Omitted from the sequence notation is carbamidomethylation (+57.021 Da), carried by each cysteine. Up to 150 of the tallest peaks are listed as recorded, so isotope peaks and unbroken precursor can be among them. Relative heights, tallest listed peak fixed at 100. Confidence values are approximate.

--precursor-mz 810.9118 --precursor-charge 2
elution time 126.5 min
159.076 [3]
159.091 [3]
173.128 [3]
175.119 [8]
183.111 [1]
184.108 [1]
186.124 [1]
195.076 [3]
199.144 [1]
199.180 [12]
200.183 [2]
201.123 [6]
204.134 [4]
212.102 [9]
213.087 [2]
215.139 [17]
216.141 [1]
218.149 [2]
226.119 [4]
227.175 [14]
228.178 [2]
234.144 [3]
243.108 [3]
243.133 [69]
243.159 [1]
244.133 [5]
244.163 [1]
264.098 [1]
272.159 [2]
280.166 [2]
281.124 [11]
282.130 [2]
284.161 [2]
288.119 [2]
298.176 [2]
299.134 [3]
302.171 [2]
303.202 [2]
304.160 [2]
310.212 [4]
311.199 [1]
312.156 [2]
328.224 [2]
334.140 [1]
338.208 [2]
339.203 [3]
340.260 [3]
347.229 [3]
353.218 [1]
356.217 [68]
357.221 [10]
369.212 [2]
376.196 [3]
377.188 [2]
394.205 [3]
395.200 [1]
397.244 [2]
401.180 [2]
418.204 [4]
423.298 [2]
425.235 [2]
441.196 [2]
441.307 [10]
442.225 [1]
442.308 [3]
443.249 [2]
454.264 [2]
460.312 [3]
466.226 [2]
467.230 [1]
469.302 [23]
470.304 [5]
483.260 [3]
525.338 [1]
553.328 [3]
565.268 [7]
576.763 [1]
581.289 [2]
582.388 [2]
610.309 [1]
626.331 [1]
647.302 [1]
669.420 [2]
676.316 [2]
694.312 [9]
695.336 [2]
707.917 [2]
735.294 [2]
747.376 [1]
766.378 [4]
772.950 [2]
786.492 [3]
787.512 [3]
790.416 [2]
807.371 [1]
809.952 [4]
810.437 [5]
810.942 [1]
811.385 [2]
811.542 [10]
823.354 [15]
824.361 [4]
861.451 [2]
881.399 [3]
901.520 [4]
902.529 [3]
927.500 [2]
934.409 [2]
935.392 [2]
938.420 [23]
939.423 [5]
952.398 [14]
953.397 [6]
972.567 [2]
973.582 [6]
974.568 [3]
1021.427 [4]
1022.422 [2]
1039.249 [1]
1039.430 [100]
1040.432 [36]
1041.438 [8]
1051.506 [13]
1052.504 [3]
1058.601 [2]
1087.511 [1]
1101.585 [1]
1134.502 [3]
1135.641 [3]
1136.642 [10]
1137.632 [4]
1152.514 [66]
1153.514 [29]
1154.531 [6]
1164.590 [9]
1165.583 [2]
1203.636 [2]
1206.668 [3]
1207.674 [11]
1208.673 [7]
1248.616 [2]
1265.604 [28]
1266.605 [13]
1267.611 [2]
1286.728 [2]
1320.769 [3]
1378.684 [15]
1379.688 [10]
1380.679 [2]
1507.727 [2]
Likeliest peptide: IELLISEEEFNER
Confidence: secure
Other possibilities: none found
Mods: none | Calculated monoisotopic mass: 1619.8043 Da | Precursor mass error: +2.9 ppm | Source protein: Dihydroxy-acid dehydratase (ilvD, O67009) | Organism: Aquifex aeolicus
Marked peaks: 173.128 IS-CO internal | 175.119 y1 | 183.111 IS-H2O internal | 199.180 LL-CO internal | 200.183 LL-CO internal iso1 | 201.123 IS internal | 215.139 a2 | 216.141 a2 iso1 | 227.175 LL internal | 228.178 LL internal iso1 | 243.133 b2 | 304.160 y2 | 328.224 a3 | 338.208 b3-H2O | 340.260 LLI internal | 356.217 b3 | 357.221 b3 iso1 | 401.180 y3-NH3 | 418.204 y3 | 441.307 a4 | 442.308 a4 iso1 | 443.249 LISE internal | 469.302 b4 | 470.304 b4 iso1 | 565.268 y4 | 576.763 y9 2+ | 582.388 b5 | 669.420 b6 | 694.312 y5 | 823.354 y6 | 824.361 y6 iso1 | 927.500 b8 | 952.398 y7 | 953.397 y7 iso1 | 1021.427 y8-H2O | 1022.422 y8-H2O iso1 | 1039.430 y8 | 1040.432 y8 iso1 | 1041.438 y8 iso2 | 1134.502 y9-H2O | 1152.514 y9 | 1153.514 y9 iso1 | 1265.604 y10 | 1266.605 y10 iso1 | 1267.611 y10 iso2 | 1378.684 y11 | 1379.688 y11 iso1 | 1380.679 y11 iso2 | 1507.727 y12
Likely also present: NPSIAYADGGLVILSK (2+, m/z 809.45): 212.102 b2 | 234.144 y2 | 299.134 b3 | 347.229 y3 | 460.312 y4 | 972.567 y10 | 1135.641 y11 | 1206.668 y12

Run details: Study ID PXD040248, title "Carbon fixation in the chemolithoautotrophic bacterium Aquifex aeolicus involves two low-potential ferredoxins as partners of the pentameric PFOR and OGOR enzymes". Source species: Aquifex aeolicus. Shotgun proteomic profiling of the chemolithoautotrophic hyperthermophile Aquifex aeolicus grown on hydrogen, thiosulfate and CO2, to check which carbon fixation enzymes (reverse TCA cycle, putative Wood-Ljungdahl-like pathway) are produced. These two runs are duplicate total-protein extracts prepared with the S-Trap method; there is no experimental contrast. Recorded for this sample: strain: VF5; material: cells; medium: SME mineral medium with H2/CO2 and thiosulfate; time: late exponential phase; extract: soluble fraction. Proteolysis was carried out with trypsin. Instrument: Q Exactive; fragmentation: HCD.